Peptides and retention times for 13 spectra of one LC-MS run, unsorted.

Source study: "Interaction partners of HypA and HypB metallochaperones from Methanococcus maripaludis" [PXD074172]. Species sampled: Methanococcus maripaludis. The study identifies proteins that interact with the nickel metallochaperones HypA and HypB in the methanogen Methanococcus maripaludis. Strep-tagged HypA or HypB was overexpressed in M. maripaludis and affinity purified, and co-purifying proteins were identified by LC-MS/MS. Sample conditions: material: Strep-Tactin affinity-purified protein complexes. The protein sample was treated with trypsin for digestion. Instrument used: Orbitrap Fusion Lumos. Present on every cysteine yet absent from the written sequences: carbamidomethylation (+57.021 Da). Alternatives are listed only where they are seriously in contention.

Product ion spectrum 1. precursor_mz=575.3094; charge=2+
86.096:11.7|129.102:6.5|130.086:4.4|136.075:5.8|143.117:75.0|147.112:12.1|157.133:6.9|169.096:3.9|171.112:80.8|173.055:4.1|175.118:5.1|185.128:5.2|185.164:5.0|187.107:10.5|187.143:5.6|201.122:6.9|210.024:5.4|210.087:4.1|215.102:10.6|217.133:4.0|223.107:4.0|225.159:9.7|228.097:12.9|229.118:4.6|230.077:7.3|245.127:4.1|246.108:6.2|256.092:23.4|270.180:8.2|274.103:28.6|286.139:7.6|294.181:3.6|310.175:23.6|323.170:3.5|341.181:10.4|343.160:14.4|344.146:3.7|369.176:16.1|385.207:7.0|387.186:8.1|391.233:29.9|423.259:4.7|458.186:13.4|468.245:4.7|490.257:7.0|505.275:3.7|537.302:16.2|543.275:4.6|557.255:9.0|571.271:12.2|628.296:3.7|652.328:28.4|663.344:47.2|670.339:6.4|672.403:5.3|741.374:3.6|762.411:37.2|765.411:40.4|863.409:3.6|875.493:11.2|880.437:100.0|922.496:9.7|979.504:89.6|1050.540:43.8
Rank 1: VAVDIDNIYK
Estimated probability: 99%
Alternative assignments: nothing close
Interpreted peaks:
- 880.44: y7
- 979.50: y8
- 171.11: b2
- 143.12: a2
- 1050.54: y9
- 765.41: y6
- 652.33: y5
- 310.18: y2
- 537.30: y4
- 343.16: internal IDN
- 458.19: internal DIDN
- 147.11: y1
- 86.10: immonium L/I
- 215.10: internal VD
- 187.11: internal VD-CO
- 270.18: b3
- 286.14: internal AVD
- 230.08: internal DN
- 385.21: b4
- 490.26: y8++
- 201.12: internal DI-CO
- 129.10: y1-H2O
- 136.08: immonium Y
- 423.26: y3
- 229.12: internal DI
- 130.09: y1-NH3
- 344.15: internal DID
- 863.41: y7-NH3
Another precursor seems to contribute: DGTLVGTNPFK (2+, m/z 574.80): b2 173.06, b3 274.10, y2 294.18, b4 387.19, y3 391.23, y4 505.28, b6 543.28, y6 663.34, y7 762.41, y8 875.49
Retention time: 49.5 min

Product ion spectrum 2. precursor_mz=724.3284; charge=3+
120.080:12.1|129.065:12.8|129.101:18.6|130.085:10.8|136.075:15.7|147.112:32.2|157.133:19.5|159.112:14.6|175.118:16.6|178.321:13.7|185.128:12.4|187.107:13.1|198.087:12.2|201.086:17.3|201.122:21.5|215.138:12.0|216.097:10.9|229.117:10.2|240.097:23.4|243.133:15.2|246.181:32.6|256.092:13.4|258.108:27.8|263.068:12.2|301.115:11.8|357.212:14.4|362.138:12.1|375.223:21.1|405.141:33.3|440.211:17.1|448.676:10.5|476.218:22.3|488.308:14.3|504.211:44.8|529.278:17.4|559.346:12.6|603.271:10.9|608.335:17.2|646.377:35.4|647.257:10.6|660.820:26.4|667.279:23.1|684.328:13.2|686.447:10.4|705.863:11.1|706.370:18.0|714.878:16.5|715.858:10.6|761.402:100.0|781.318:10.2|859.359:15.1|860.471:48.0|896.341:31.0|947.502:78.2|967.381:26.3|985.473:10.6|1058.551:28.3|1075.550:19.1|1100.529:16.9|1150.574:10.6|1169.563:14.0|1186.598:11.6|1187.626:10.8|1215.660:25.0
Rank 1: AADM[Oxidation]VYNDAEQSVDSAIEVK
Estimated probability: 99%
Alternative assignments: nothing close
Interpreted peaks:
- 761.40: y7
- 947.50: y9
- 860.47: y8
- 504.21: b5
- 646.38: y6
- 405.14: b4
- 246.18: y2
- 147.11: y1
- 896.34: b8
- 258.11: b3
- 967.38: b9
- 240.10: b3-H2O
- 667.28: b6
- 476.22: a5
- 201.12: internal EV-CO
- 375.22: y3
- 157.13: internal AI-CO
- 1075.55: y10
- 129.10: y1-H2O
- 529.28: y10-H2O++
- 201.09: internal AE
- 440.21: b5-CH4SO
- 136.08: immonium Y
- 243.13: internal IE
- 159.11: internal SV-CO
- 357.21: y3-H2O
- 488.31: y4
- 187.11: internal SV
- 559.35: y5
- 185.13: internal AI
- 263.07: internal DM[Oxidation]
- 198.09: internal QS-H2O
- 362.14: internal DM[Oxidation]V
- 215.14: internal IE-CO
- 301.12: internal NDA
- 1186.60: y11-H2O
- 216.10: internal QS
- 130.09: y1-NH3
- 229.12: internal EV
- 781.32: b7
Retention time: 56.8 min

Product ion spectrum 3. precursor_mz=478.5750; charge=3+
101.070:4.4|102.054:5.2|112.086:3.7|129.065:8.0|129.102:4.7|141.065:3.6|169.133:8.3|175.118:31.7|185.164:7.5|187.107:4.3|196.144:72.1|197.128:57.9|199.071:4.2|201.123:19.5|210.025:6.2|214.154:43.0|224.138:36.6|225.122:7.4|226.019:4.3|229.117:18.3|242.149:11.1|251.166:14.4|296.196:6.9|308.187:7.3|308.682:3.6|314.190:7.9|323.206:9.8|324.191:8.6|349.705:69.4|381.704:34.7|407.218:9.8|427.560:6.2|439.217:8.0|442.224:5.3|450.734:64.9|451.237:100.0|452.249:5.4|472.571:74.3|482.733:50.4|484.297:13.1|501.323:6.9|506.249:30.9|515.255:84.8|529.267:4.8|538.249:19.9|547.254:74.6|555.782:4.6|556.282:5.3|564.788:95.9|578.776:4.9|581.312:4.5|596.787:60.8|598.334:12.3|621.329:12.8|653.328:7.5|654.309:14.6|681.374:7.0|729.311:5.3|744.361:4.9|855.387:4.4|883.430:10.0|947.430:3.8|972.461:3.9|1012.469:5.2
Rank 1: QLVESDM[Oxidation]NGLRR
Estimated probability: 99%
Alternative assignments: nothing close
Interpreted peaks:
- 564.79: y10-CH4SO++
- 515.26: y9-CH4SO++
- 547.25: y9++
- 472.57: parent-H2O+++
- 349.71: y6-CH4SO++
- 450.73: y8-CH4SO++
- 596.79: y10++
- 482.73: y8++
- 214.15: a2
- 224.14: b2-H2O
- 381.70: y6++
- 175.12: y1
- 538.25: y9-H2O++
- 201.12: internal VE-CO
- 229.12: internal VE
- 654.31: b6-H2O
- 251.17: y4++
- 484.30: y4-NH3
- 621.33: y11-CH4SO++
- 598.33: y5-NH3
- 242.15: b2
- 323.21: b3-H2O
- 407.22: y7-CH4SO++
- 324.19: b3-NH3
- 439.22: y7++
- 314.19: y2-NH3
- 653.33: y11++
- 225.12: b2-NH3
- 308.19: y5++
- 501.32: y4
- 452.25: b4-H2O
- 102.05: immonium E
- 101.07: a1
- 947.43: y8-NH3
- 112.09: immonium R-NH3
Retention time: 30.8 min

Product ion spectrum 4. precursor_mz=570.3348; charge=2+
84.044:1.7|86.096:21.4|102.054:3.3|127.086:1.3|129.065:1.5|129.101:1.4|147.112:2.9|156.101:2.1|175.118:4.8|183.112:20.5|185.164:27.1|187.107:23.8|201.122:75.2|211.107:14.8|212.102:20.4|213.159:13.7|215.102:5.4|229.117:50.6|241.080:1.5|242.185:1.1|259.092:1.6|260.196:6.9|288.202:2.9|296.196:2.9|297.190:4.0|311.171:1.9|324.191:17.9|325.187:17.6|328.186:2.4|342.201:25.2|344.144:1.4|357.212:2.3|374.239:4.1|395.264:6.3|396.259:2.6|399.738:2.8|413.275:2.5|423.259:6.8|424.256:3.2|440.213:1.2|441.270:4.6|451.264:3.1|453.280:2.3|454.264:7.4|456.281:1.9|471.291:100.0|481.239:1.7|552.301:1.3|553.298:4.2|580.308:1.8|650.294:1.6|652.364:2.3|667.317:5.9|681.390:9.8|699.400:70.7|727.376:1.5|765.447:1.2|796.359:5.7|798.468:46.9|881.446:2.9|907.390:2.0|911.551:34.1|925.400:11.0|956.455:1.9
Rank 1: EVLVEVPNIK
Estimated probability: 99%
Alternative assignments: nothing close
Interpreted peaks:
- 471.29: y4
- 201.12: a2
- 699.40: y6
- 229.12: b2
- 798.47: y7
- 911.55: y8
- 185.16: internal VL-CO
- 342.20: b3
- 86.10: immonium L/I
- 212.10: internal PN
- 324.19: b3-H2O
- 325.19: internal PNI
- 211.11: b2-H2O
- 213.16: internal VL
- 681.39: y6-H2O
- 454.26: y4-NH3
- 260.20: y2
- 423.26: b4-H2O
- 441.27: b4
- 374.24: y3
- 102.05: a1
- 424.26: internal VPNI
- 147.11: y1
- 399.74: y7++
- 413.28: a4
- 328.19: internal VEV
- 453.28: y4-H2O
- 357.21: y3-NH3
- 456.28: y8++
- 311.17: internal VPN
- 84.04: immonium E-H2O
- 129.10: y1-H2O
- 552.30: b5-H2O
- 440.21: internal EVPN
- 242.19: y2-H2O
Retention time: 53.1 min

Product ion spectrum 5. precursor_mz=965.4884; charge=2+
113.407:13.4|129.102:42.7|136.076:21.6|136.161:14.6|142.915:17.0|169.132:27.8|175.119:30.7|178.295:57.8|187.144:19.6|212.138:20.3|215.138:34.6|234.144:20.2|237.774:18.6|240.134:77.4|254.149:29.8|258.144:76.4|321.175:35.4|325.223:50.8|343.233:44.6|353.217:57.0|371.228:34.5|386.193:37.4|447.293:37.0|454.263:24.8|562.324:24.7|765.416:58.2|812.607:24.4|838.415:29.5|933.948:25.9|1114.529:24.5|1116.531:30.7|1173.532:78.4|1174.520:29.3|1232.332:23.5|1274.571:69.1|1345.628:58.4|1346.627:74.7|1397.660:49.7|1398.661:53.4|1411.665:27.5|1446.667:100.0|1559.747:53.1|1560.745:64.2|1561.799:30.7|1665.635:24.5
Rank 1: VGTIITATGYDEFDATKK
Estimated probability: 99%
Alternative assignments: nothing close
Interpreted peaks:
- 1446.67: y13
- 1173.53: y10
- 240.13: b3-H2O
- 258.14: b3
- 1346.63: y12 iso1
- 1274.57: y11
- 1560.75: y14 iso1
- 1345.63: y12
- 353.22: b4-H2O
- 1559.75: y14
- 343.23: a4
- 129.10: a2
- 447.29: y4
- 215.14: internal TI
- 371.23: b4
- 1116.53: y9
- 838.42: y7
- 562.32: y5
- 136.08: immonium Y
- 187.14: internal TI-CO
Retention time: 52.3 min

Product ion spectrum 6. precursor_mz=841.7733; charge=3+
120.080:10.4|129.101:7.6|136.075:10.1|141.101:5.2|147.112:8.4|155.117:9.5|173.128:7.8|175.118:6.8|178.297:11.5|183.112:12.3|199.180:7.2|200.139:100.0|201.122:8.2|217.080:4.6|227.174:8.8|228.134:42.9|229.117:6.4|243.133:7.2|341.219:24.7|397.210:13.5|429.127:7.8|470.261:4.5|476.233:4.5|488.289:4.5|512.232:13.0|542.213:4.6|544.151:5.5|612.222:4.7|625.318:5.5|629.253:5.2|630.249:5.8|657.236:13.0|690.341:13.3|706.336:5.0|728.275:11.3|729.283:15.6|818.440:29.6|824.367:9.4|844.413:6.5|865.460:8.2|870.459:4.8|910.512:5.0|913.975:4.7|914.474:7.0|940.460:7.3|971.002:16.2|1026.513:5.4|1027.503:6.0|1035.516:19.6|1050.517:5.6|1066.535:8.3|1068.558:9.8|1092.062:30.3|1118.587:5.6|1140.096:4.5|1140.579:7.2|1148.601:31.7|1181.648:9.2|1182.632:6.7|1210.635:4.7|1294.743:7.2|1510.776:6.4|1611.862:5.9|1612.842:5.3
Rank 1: NIILENSQTSEILKDTVIDSYK
Estimated probability: 99%
Alternative assignments: nothing close
Interpreted peaks:
- 200.14: a2
- 228.13: b2
- 1148.60: y20++
- 1092.06: y19++
- 341.22: b3
- 1035.52: y18++
- 971.00: y17++
- 397.21: y3
- 512.23: y4
- 183.11: internal TV-H2O
- 136.08: immonium Y
- 1068.56: y9
- 1181.65: y10
- 227.17: internal II
- 147.11: y1
- 201.12: internal TV
- 173.13: internal TV-CO
- 129.10: y1-H2O
- 940.46: y8
- 243.13: internal LE
- 199.18: internal II-CO
- 1294.74: y11
- 914.47: y16++ iso1
- 1510.78: y13
- 229.12: internal ID
- 1611.86: y14
- 625.32: y5
- 1026.51: y18-H2O++
- 870.46: y15++
- 913.98: y16++
- 217.08: internal SE
- 470.26: internal ILEN
- 1140.10: y20-NH3++
Retention time: 71.2 min

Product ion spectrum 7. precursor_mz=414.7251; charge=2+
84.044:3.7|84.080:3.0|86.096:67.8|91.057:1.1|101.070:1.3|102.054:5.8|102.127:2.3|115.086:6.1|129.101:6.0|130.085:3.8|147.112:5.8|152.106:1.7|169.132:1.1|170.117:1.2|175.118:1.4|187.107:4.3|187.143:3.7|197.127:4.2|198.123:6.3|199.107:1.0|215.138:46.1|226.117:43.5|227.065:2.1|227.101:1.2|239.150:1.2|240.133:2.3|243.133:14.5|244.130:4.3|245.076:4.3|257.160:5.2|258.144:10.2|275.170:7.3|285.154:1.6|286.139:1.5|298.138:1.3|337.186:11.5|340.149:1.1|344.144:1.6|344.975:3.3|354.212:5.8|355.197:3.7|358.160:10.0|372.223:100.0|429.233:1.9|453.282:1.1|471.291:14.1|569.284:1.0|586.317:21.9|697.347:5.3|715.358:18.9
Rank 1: LEDVPQK
Estimated probability: 99%
Alternative assignments: nothing close
Interpreted peaks:
- 372.22: y3
- 86.10: immonium L/I
- 215.14: a2
- 226.12: internal PQ
- 586.32: y5
- 715.36: y6
- 243.13: b2
- 471.29: y4
- 258.14: y2-NH3
- 358.16: b3
- 275.17: y2
- 198.12: internal PQ-CO
- 129.10: y1-H2O
- 354.21: y3-H2O
- 147.11: y1
- 102.05: immonium E
- 697.35: y6-H2O
- 257.16: y2-H2O
- 245.08: internal ED
- 197.13: internal VP
- 130.09: y1-NH3
- 84.04: immonium E-H2O
- 355.20: y3-NH3
- 84.08: immonium K-NH3
- 227.07: internal ED-H2O
- 344.14: internal EDV
- 101.07: immonium Q
- 169.13: internal VP-CO
- 340.15: b3-H2O
- 453.28: y4-H2O
Retention time: 26.6 min

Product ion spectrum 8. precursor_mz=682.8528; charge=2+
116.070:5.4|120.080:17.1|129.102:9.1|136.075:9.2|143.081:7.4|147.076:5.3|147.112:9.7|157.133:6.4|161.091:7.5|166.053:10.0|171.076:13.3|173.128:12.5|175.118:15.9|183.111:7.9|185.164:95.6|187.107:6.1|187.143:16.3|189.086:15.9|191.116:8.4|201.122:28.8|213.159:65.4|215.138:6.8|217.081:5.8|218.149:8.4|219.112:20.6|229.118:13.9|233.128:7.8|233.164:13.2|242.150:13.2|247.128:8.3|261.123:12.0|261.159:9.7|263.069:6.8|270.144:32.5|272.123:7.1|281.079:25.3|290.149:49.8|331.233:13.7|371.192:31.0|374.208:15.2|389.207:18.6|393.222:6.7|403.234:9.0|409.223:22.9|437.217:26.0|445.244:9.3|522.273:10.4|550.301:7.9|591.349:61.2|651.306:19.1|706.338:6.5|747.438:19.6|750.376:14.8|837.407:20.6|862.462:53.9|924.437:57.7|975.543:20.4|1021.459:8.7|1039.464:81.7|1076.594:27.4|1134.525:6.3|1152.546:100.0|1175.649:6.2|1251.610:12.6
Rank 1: IVIDSSVEEFAR
Estimated probability: 99%
Alternative assignments: nothing close
Interpreted peaks:
- 1152.55: y10
- 185.16: a2
- 1039.46: y9
- 213.16: b2
- 924.44: y8
- 201.12: internal ID-CO
- 219.11: internal FA
- 837.41: y7
- 651.31: y5
- 120.08: immonium F
- 175.12: y1
- 750.38: y6
- 229.12: internal ID
- 1251.61: y11
- 1021.46: y9-H2O
- 191.12: internal FA-CO
- 393.22: y3
- 187.11: internal SV
Retention time: 54.0 min

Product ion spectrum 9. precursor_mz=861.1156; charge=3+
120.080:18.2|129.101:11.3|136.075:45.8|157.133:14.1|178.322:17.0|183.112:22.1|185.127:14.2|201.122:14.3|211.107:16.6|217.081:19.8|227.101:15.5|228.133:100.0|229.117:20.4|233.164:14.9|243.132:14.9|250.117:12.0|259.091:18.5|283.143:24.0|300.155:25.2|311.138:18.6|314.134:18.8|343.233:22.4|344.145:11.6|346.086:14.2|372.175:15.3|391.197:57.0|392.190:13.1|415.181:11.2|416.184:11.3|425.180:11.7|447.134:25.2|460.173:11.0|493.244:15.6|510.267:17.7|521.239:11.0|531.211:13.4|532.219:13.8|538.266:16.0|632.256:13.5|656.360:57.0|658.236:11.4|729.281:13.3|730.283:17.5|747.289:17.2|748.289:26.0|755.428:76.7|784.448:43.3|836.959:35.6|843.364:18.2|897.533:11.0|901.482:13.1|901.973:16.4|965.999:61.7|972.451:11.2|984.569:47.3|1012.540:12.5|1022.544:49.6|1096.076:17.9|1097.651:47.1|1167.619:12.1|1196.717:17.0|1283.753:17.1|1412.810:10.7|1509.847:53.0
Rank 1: LNYFIEEYPESVISIKPSEPVK
Estimated probability: 99%
Alternative assignments: nothing close
Interpreted peaks:
- 228.13: b2
- 755.43: y14++
- 966.00: y17++
- 391.20: b3
- 656.36: y6
- 1509.85: y14
- 1022.54: y18++
- 984.57: y9
- 1097.65: y10
- 136.08: immonium Y
- 784.45: y7
- 836.96: y15++
- 283.14: internal YF-CO
- 343.23: y3
- 183.11: internal IS-H2O
- 217.08: internal ES
- 314.13: internal PES
- 311.14: internal YF
- 259.09: internal EE
- 120.08: immonium F
- 1096.08: y19++
- 510.27: a4
- 1283.75: y12
- 1196.72: y11
- 211.11: b2-NH3
- 538.27: b4
- 227.10: internal PE
- 372.18: internal IEE
- 243.13: internal IE
- 201.12: internal IS
- 901.48: y16++
- 425.18: internal NYF
- 129.10: y1-H2O
- 521.24: b4-NH3
- 897.53: y8
Retention time: 71.1 min

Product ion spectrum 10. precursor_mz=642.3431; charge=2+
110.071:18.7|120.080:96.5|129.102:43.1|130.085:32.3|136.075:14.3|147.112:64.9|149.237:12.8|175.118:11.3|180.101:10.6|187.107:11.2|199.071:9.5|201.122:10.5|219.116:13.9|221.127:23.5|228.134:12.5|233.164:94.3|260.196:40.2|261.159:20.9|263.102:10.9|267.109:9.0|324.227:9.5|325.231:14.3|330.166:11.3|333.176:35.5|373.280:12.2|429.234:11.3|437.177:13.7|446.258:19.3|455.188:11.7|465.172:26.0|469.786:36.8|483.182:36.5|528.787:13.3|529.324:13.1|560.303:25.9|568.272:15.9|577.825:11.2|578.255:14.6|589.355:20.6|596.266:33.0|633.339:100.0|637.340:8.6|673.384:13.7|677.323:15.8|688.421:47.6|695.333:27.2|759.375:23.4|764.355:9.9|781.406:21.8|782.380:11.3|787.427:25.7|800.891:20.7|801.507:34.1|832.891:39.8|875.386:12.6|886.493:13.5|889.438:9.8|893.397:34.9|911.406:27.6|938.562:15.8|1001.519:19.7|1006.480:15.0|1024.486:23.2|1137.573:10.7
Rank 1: ESEHIVSEILK
Estimated probability: 99%
Alternative assignments: nothing close
Interpreted peaks:
- 633.34: parent-H2O++
- 147.11: y1
- 688.42: y6
- 129.10: y1-H2O
- 260.20: y2
- 469.79: y8++
- 483.18: b4
- 893.40: b8-H2O
- 801.51: y7
- 596.27: b5
- 130.09: y1-NH3
- 911.41: b8
- 695.33: b6
- 465.17: b4-H2O
- 1024.49: b9
- 589.36: y5
- 110.07: immonium H
- 568.27: a5
- 938.56: y8
- 677.32: b6-H2O
- 1006.48: b9-H2O
- 578.26: b5-H2O
- 373.28: y3
- 455.19: a4
- 429.23: internal IVSE
- 330.17: internal SEI
- 577.83: y10++
- 187.11: internal VS
- 1137.57: b10
- 764.36: b7-H2O
- 199.07: b2-H2O
- 267.11: internal EH
Retention time: 48.3 min

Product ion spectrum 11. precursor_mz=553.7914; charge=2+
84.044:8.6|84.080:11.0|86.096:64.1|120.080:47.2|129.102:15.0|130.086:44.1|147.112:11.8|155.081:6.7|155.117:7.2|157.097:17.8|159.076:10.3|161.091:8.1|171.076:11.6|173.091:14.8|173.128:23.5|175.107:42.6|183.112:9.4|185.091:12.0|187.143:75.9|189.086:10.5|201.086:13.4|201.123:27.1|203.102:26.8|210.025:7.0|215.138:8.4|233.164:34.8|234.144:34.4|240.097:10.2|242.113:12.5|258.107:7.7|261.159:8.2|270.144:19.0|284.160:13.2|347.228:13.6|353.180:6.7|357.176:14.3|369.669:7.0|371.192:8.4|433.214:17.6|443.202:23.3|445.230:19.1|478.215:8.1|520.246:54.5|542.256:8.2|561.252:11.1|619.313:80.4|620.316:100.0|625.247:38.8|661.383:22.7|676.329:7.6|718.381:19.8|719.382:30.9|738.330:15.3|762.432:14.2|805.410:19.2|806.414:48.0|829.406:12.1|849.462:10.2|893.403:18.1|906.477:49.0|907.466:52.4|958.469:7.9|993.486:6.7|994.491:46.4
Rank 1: ISTSVVSGNSR
Estimated probability: 99%
Alternative assignments: nothing close
Interpreted peaks:
- 619.31: y6
- 86.10: immonium L/I
- 520.25: y5
- 201.12: b2
- 173.13: a2
- 718.38: y7
- 805.41: y8
- 433.21: y4
- 284.16: b3-H2O
- 183.11: b2-H2O
- 371.19: b4-H2O
- 993.49: y10
Retention time: 29.2 min

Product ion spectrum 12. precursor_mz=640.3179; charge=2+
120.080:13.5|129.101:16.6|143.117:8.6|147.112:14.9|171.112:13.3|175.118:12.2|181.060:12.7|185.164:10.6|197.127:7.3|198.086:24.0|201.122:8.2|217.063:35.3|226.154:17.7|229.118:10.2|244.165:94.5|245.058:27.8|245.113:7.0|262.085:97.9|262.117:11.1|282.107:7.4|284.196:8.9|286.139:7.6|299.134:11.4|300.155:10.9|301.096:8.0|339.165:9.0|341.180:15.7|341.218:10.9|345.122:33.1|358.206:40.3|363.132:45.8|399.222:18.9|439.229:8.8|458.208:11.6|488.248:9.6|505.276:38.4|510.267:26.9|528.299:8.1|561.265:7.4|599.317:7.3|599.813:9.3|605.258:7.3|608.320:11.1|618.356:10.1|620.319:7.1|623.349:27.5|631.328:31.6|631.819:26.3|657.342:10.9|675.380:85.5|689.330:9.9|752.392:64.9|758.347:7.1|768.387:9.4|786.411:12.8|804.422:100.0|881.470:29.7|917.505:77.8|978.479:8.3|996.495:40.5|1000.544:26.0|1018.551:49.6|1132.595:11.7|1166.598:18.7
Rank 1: M[Oxidation]NTLEGIFNPK
Estimated probability: 99%
Alternative assignments: nothing close
Interpreted peaks:
- 804.42: y7
- 262.09: b2
- 244.17: y2
- 675.38: y6
- 917.51: y8
- 1018.55: y9
- 363.13: b3
- 358.21: y3
- 505.28: y4
- 345.12: b3-H2O
- 245.06: b2-NH3
- 1000.54: y9-H2O
- 198.09: b2-CH4SO
- 226.15: y2-H2O
- 129.10: y1-H2O
- 341.18: y3-NH3
- 147.11: y1
- 120.08: immonium F
- 171.11: internal GI
- 786.41: y7-H2O
- 1132.60: y10
- 458.21: b4-H2O
- 299.13: b3-CH4SO
- 262.12: internal FN
- 608.32: parent-CH4SO++
- 300.16: internal LEG
- 618.36: y5
- 488.25: y4-NH3
- 143.12: internal GI-CO
- 605.26: b5
Retention time: 55.7 min

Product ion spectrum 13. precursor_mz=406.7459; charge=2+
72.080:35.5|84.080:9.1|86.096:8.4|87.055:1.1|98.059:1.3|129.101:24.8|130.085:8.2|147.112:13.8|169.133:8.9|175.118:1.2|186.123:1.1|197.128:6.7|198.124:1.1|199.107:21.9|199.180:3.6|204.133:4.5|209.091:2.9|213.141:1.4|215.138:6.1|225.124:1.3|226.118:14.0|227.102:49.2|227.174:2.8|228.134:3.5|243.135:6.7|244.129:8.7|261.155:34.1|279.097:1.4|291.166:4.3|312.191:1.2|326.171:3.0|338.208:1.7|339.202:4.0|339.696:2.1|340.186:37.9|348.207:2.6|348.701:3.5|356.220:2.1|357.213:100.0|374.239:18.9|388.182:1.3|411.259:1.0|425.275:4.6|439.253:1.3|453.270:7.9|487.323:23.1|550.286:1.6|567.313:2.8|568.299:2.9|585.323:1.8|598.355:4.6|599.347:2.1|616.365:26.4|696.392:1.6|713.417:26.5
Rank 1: VPEIINK
Estimated probability: 99%
Alternative assignments: nothing close
Interpreted peaks:
- 357.21: y6++
- 227.10: internal PE
- 340.19: internal PEI
- 72.08: immonium V
- 261.16: y2
- 713.42: y6
- 616.37: y5
- 129.10: y1-H2O
- 487.32: y4
- 199.11: internal PE-CO
- 374.24: y3
- 147.11: y1
- 84.08: immonium K-NH3
- 169.13: a2
- 244.13: y2-NH3
- 86.10: immonium L/I
- 130.09: y1-NH3
- 453.27: internal PEII
- 243.14: internal EI
- 197.13: b2
- 215.14: internal EI-CO
- 598.36: y5-H2O
- 199.18: internal II-CO
- 348.70: y6-NH3++
- 228.13: internal IN
- 326.17: b3
- 209.09: internal PE-H2O
- 227.17: internal II
- 567.31: internal PEIIN
- 348.21: y6-H2O++
- 356.22: internal EII
- 338.21: internal EII-H2O
- 696.39: y6-NH3
- 225.12: internal EI-H2O
- 439.25: b4
- 87.06: immonium N
- 411.26: a4
Retention time: 32.9 min